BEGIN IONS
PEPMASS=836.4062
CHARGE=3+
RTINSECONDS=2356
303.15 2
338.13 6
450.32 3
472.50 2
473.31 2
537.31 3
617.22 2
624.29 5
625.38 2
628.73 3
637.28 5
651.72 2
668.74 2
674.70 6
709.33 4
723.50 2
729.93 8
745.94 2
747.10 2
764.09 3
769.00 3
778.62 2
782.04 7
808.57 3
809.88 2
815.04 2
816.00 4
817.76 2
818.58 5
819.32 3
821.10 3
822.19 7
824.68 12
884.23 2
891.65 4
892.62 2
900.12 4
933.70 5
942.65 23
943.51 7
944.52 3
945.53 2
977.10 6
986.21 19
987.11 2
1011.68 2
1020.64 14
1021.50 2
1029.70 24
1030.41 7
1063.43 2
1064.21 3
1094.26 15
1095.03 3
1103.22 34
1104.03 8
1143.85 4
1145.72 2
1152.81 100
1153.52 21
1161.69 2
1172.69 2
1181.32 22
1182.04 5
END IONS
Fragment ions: y3 303.15, y4 450.32, y5 537.31, y6 624.29, y17(2+) 900.12, b6 709.33, b13(2+) 723.50, b17(2+) 942.65, b18(2+) 986.21, b19(2+) 1029.70, b20(2+) 1103.22, b21(2+) 1152.81, b22(2+) 1181.32, b19-H2O(2+) 1020.64, b20-H2O(2+) 1094.26, b20-H2O(3+) 729.93, y6 M+1 625.38
Peptide matches:
1. DHDELVLPVGQELEHATSSFVGQ (0.99)
PTMs: none | Theoretical neutral mass: 2506.1976 Da | Error: -0.3 ppm | Bonds covered: 8 of 22 | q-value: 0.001 | From protein: ESX-5 secretion system protein EccE5 (eccE5, P9WJE3) | Species: Mycobacterium tuberculosis | Precursor neutral mass: 2506.197 Da | Order not fixed by the main ion series: D1-V6, L7-L13, E14-T17

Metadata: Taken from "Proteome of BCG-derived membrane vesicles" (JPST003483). The sample under study is from Mycobacterium tuberculosis variant bovis BCG. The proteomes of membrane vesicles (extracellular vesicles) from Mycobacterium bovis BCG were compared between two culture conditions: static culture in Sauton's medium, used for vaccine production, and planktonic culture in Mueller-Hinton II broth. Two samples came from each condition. Recorded for this sample: strain: BCG; material: membrane vesicles; extract: SDS-PAGE in-gel tryptic digest. The digestion used trypsin. MS/MS acquired on LTQ Orbitrap Velos Pro. Fragment masses are of low resolution, good to about 0.5 m/z.